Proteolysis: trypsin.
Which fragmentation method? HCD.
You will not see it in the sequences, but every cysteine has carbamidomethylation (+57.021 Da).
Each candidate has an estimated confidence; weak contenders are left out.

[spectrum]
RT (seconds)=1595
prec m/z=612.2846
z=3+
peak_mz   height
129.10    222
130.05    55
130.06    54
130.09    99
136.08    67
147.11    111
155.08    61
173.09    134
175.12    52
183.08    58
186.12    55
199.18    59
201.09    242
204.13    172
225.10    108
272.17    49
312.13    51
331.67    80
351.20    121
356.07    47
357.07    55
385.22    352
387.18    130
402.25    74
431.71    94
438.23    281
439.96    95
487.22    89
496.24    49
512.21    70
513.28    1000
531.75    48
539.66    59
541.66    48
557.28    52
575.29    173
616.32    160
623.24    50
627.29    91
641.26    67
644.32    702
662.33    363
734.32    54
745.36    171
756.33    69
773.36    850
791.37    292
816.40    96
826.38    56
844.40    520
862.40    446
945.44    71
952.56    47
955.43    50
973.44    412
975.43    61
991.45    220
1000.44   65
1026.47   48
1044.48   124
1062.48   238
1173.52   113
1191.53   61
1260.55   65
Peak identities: -
Peptide: unidentified